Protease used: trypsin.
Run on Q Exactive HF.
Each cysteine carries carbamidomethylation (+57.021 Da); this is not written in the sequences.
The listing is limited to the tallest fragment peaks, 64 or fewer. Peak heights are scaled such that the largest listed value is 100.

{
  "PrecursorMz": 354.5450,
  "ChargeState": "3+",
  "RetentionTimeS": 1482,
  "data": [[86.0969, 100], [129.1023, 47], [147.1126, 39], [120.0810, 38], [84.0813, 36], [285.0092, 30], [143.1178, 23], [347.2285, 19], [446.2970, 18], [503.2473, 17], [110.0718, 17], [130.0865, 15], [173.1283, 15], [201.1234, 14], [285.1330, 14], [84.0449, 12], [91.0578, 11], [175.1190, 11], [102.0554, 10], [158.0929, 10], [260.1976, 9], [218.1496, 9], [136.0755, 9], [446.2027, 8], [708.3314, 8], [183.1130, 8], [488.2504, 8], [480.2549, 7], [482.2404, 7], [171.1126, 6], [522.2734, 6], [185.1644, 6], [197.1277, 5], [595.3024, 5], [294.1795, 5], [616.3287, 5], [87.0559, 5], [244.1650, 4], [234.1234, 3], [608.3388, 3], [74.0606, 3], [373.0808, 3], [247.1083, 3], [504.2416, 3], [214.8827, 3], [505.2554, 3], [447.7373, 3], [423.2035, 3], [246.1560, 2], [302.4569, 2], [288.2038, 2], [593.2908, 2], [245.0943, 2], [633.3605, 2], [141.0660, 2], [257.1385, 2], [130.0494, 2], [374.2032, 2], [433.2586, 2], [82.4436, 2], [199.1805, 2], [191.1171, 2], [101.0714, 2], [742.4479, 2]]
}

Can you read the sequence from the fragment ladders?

The precursor sits at m/z 354.5450 with charge 3+, so the neutral mass is 1060.613 Da.

y series read C-terminus first; origin at water plus a proton (19.018):
y1 147.1126: +128.0948 = K
y2 260.1976: +113.0850 = L/I
y3 347.2285: +87.0309 = S
y4 446.2970: +99.0685 = V
What remains between the final y ion and the whole peptide (MH+)? 615.32 = unidentified residues

b fragments, read from the N-terminus, starting with one proton (1.007):
b(n) 374.2032: +373.1959 = unidentified residues
b(n) 503.2473: +129.0441 = E
b(n) 616.3287: +113.0814 = L/I

Putting the steps together: (373.1959 Da)ELVSLK. This is not a full sequence. L stands for leucine or isoleucine, which have the same mass.

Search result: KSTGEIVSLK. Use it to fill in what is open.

Gap 373.1959 -> KSTG (373.196)
The peptide's calculated mass is 1060.613 Da.

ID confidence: 0.99
Ion assignments:
* 74.06 = y1^2+
* 84.04 = imm(E-18)
* 84.08 = imm(K-17)
* 86.10 = imm(L/I)
* 102.06 = imm(E)
* 129.10 = y1-18
* 130.09 = y1-17
* 147.11 = y1
* 260.20 = y2
* 347.23 = y3
* 374.20 = b4
* 446.30 = y4
* 503.25 = b5
* 616.33 = b6